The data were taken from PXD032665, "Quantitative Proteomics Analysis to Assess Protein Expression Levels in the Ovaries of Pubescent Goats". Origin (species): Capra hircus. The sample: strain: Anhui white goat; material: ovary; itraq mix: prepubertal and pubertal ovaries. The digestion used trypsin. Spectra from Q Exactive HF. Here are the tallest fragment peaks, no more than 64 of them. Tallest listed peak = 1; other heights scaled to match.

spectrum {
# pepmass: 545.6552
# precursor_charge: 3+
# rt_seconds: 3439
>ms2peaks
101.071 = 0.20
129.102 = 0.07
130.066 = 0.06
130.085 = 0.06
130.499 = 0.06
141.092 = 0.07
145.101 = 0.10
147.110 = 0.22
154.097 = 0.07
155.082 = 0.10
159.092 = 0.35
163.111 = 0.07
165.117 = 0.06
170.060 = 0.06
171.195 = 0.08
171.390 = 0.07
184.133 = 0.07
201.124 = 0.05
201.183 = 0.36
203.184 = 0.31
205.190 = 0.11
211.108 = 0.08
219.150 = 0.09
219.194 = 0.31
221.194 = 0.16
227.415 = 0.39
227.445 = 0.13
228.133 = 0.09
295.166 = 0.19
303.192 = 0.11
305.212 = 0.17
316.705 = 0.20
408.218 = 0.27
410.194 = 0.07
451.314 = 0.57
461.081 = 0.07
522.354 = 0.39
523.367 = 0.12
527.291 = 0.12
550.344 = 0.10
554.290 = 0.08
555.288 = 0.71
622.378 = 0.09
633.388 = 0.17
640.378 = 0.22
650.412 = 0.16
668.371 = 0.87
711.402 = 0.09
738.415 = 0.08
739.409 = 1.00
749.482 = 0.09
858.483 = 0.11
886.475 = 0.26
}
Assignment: [iTRAQ8plex]-CFLAFVQAK[iTRAQ8plex]
Certainty: 99%
Precursor error: -2.3 ppm; Matched intensity: 53%
Peak identities: 739.41 (b4) | 668.37 (b3) | 555.29 (b2) | 451.31 (y1) | 522.35 (y2) | 408.22 (b1) | 886.48 (b5) | 640.38 (a3) | 101.07 (immonium Q) | 305.21 (whole tag) | 633.39 (y3-NH3) | 650.41 (y3) | 527.29 (a2) | 858.48 (a5) | 749.48 (y4) | 228.13 (int. VQ)